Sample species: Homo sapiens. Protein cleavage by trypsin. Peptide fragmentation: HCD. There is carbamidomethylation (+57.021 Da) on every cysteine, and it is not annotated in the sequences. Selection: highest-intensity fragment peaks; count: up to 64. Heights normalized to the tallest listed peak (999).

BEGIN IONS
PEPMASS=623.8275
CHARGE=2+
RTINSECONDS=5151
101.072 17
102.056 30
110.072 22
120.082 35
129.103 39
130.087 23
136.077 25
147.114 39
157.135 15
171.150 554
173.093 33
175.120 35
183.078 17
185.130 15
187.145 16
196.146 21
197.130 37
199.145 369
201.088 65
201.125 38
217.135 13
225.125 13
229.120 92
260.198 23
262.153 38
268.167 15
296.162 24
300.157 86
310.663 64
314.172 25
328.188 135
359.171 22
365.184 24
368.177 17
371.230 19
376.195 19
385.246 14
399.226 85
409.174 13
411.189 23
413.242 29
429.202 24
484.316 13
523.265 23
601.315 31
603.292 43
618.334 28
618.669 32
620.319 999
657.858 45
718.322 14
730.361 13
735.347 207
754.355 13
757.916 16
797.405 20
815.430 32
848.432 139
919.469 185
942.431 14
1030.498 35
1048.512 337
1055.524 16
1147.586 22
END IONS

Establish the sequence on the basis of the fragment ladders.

In neutral form, the 2+ precursor at m/z 623.8275 has a mass of 1245.640 Da.

y ions in order from the C-terminus, measured from water plus a proton (19.018):
y1 175.120: +156.102 = R
y2 262.153: +87.033 = S
y3 376.195: +114.042 = N
y4 523.265: +147.070 = F
y5 620.319: +97.054 = P
y6 735.347: +115.028 = D
y7 848.432: +113.085 = L/I
y8 919.469: +71.037 = A
y9 1048.512: +129.043 = maybe E
y10 1147.586: +99.074 = V
From: last y ion; to: whole peptide (MH+); difference: 99.06 = V

b series, read from the N-terminus, beginning at a proton (1.007):
b2 199.145: +198.138 = maybe V + V
b3 328.188: +129.043 = maybe E
b4 399.226: +71.038 = A

Putting the steps together: VV[gap 129.043]ALDPFNSR. This is not a full sequence. I and L are not distinguished.

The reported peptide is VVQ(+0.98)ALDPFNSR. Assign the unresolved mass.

The gap of 129.043 is Q(+0.98), calculated 129.043.
The peptide's calculated mass is 1245.635 Da.

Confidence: very high
Assigned peaks: {"y5": 620.319, "a2": 171.150, "b2": 199.145, "y9": 1048.512, "y6": 735.347, "y8": 919.469, "y7": 848.432, "b3": 328.188, "VQ(+0.98) internal": 229.120, "VQ(+0.98)A internal": 300.157, "b4": 399.226, "Q(+0.98)A internal": 201.088, "y5^2": 310.663, "y5-NH3": 603.292, "VQ(+0.98)-CO internal": 201.125, "y2": 262.153, "Imm-F": 120.082, "y9-H2O": 1030.498, "y1": 175.120, "Q(+0.98)A-CO internal": 173.093, "VQ(+0.98)AL internal": 413.242, "Q(+0.98)AL internal": 314.172, "Q(+0.98)ALD internal": 429.202, "y4": 523.265, "y3-NH3": 359.171, "y10": 1147.586, "y3": 376.195, "a4": 371.230, "y6^2": 368.177, "AL-CO internal": 157.135, "AL internal": 185.130, "y6-NH3": 718.322}